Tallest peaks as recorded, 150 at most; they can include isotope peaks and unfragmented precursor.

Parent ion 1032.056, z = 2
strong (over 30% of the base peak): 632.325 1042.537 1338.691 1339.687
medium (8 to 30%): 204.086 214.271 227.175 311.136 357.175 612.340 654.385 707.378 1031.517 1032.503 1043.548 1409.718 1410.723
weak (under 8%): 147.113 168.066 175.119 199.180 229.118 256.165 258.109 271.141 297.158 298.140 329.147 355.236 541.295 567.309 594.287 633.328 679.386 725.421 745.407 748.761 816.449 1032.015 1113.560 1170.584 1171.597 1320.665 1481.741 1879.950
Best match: IIVEQAAPAGAPEALPSSVDK
Reliability: 0.99
Close rivals: none in contention
Modifications: none | Explained intensity: 72% | Source protein: Inorganic pyrophosphatase (DPMN_024284, A0A9D4LPG1) | Protein positions: 263-283 | Precursor neutral mass: 2062.097 Da | Order not fixed by the main ion series: V3-A6, P8-A9, P12-E13, P16-D20
Labelled peaks:
| m/z | ion |
|---|---|
| 147.11 | y1 |
| 199.18 | a2 |
| 227.18 | b2 |
| 229.12 | internal VE |
| 258.11 | internal EQ |
| 271.14 | internal QAA |
| 297.16 | internal APAG |
| 298.14 | internal APE |
| 311.14 | internal EQA-H2O |
| 329.15 | internal EQA |
| 357.18 | internal VEQ |
| 632.33 | y6 |
| 633.33 | y6 isotope |
| 654.39 | b6 |
| 725.42 | b7 |
| 745.41 | y7 |
| 816.45 | y8 |
| 1042.54 | y10 |
| 1043.55 | y10 isotope |
| 1113.56 | y11 |
| 1170.58 | y12 |
| 1171.60 | y12 isotope |
| 1320.67 | y14-H2O |
| 1338.69 | y14 |
| 1339.69 | y14 isotope |
| 1409.72 | y15 |
| 1410.72 | y15 isotope |

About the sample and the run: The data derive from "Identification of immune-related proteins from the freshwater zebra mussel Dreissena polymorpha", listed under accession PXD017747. The origin of the sample is Dreissena polymorpha. The protein sample was treated with trypsin for digestion. Measured on Q Exactive HF.